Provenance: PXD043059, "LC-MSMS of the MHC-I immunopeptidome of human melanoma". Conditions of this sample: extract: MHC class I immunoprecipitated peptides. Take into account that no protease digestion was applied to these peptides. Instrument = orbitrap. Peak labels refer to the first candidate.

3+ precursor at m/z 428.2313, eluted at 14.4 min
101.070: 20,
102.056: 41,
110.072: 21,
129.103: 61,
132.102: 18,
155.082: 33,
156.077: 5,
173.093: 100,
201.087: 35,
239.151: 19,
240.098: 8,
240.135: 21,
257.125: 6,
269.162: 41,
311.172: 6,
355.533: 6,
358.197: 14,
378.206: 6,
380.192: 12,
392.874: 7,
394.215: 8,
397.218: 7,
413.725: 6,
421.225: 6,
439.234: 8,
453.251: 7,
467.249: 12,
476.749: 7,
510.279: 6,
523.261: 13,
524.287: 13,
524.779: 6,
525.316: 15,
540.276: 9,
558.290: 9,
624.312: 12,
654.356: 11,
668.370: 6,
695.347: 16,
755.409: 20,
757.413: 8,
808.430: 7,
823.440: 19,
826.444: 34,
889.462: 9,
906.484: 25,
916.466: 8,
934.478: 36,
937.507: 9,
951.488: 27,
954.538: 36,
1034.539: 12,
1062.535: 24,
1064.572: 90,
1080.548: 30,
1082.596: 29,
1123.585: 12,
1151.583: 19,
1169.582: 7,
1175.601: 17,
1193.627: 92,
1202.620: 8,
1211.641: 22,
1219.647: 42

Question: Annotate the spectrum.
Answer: 101.07 (imm. Q), 102.06 (imm. E), 110.07 (imm. H), 132.10 (y1), 173.09 (a2), 201.09 (b2), 269.16 (y2), 378.21 (y6(2+)), 380.19 (y3-NH3), 397.22 (y3), 413.73 (y7(2+)), 439.23 (b4-H2O), 523.26 (internal-EKQH), 525.32 (y4), 654.36 (y5), 755.41 (y6), 808.43 (y7-H2O), 826.44 (y7), 937.51 (y8-NH3), 954.54 (y8), 1082.60 (y9), 1123.59 (a10), 1151.58 (b10), 1193.63 (y10-H2O), 1211.64 (y10)

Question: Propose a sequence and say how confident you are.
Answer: AEQKATEKQHI, confident, 99%

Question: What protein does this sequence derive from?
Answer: MICOS complex subunit MIC60 (IMMT, Q16891), residues 420 to 430.

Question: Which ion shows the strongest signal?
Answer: You are looking at a2 at m/z 173.093, which corresponds to the first 2 residues (AE), charge 1+, minus CO.